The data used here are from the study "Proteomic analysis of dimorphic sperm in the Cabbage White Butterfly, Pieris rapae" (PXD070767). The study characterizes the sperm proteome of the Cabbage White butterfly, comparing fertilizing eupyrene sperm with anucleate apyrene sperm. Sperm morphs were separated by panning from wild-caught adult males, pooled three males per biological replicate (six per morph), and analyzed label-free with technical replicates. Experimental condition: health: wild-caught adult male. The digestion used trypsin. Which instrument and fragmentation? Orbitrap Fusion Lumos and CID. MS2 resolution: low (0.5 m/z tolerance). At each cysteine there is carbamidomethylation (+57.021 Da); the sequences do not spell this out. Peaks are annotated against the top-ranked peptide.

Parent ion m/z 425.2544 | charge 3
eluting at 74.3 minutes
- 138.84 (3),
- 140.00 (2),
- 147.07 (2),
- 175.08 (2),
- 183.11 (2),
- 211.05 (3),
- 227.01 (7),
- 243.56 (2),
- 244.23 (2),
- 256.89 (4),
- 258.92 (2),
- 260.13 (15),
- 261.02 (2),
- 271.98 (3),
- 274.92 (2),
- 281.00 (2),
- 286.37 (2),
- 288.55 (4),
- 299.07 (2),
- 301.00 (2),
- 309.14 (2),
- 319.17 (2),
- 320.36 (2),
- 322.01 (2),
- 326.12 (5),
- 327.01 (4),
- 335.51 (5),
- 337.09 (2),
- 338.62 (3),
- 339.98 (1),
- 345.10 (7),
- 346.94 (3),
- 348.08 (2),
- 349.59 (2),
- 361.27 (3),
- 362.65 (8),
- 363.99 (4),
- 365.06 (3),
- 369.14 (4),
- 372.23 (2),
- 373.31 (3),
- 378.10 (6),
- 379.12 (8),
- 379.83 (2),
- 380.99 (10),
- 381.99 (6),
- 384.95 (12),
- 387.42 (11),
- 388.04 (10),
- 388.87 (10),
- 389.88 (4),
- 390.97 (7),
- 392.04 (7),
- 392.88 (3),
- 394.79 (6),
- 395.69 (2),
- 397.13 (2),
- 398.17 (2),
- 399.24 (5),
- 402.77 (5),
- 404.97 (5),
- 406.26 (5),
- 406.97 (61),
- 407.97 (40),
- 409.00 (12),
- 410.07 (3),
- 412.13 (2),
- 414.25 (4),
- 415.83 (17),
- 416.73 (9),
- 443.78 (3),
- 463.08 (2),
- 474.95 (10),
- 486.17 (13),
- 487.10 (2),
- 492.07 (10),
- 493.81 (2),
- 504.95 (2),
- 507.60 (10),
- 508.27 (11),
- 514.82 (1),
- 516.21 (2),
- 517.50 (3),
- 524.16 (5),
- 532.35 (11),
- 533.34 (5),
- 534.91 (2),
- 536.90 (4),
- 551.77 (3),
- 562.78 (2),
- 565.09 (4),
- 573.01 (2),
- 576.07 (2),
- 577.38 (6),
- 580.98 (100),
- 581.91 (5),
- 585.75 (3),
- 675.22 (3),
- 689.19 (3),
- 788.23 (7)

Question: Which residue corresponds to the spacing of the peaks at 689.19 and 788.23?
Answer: The distance between the peaks is 99.04, which fits the residue mass of valine (V), 99.07.

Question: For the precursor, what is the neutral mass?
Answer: Subtract 1.00728 from the m/z and multiply the result by 3: 1272.741 Da.

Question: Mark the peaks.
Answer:
b2: 211.05
y2: 260.13
b3: 326.12
y10³⁺: 387.42
y3: 388.87
y8²⁺: 474.95
y4: 486.17
y4 isotope: 487.10
b9²⁺: 508.27
y9²⁺: 532.35
y10²⁺: 580.98
b6: 689.19
b7: 788.23

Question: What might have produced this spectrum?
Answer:
* LPDIHLVPELK (0.99)

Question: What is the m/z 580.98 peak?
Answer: m/z 580.98 is assigned as y10²⁺, that is, the last 10 residues (PDIHLVPELK), charge 2+.

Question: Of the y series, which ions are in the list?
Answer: y2, y3, y4, y8, y9 and y10.

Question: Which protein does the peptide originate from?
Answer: DUF4771 domain-containing protein (PIBRA_LOCUS3441, A0A9P0X607, Pieris brassicae), residues 523 to 533 (shared; other genes: 1).

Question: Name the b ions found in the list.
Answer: b2, b3, b6, b7 and b9.